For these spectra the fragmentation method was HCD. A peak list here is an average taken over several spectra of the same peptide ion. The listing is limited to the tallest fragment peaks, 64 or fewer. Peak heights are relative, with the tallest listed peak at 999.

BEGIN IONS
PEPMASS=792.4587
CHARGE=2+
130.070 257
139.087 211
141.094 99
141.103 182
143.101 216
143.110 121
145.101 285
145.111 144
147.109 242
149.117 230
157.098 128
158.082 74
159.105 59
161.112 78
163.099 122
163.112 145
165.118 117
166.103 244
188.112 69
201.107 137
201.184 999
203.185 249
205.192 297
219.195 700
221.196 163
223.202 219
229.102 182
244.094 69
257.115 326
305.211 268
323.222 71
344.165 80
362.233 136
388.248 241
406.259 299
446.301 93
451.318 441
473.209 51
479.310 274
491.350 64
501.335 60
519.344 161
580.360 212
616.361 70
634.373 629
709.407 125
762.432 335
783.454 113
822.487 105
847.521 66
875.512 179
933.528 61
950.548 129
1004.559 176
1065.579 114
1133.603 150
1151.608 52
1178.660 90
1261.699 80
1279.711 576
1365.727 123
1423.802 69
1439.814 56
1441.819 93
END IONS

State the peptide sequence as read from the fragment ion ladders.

Neutral precursor mass: 1582.903 Da, from m/z 792.4587 at charge 2+.

With water plus a proton (19.018) as the starting point, the y ladder from the C-terminus reads:
y1 451.318: +432.300 = K(+304.21)
y2 580.360: +129.042 = E
y3 709.407: +129.047 = E
y4 822.487: +113.080 = L/I
y5 950.548: +128.061 = Q
y6 1065.579: +115.031 = D
y7 1178.660: +113.081 = L/I
Final y -> MH+: 405.25 = T with the terminal +304.21

The b-ion series, read from the N-terminus, with a start of 1.007 (one proton):
b1 406.259: +405.252 = T with the terminal +304.21
b2 519.344: +113.085 = L/I
b3 634.373: +115.029 = D
b4 762.432: +128.059 = Q
b5 875.512: +113.080 = L/I
b6 1004.559: +129.047 = E
b7 1133.603: +129.044 = E
Remainder from the last b ion to MH+ minus water: 432.30 = K(+304.21)

The peptide in the match is [+304.2054]-TLDQLEEK[+304.2054], at 1582.903 Da by calculation. These steps cannot tell L from I.

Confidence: 99%
Peaks accounted for: {"tag ion": 305.211, "b1": 406.259, "y1": 451.318, "a2": 491.350, "b2-H2O": 501.335, "b2": 519.344, "y2": 580.360, "b3-H2O": 616.361, "b3": 634.373, "y3": 709.407, "b4": 762.432, "precursor-H2O 2+": 783.454, "y4": 822.487, "a5": 847.521, "b5": 875.512, "y5-NH3": 933.528, "y5": 950.548, "b6": 1004.559, "y6": 1065.579, "b7": 1133.603, "y7": 1178.660}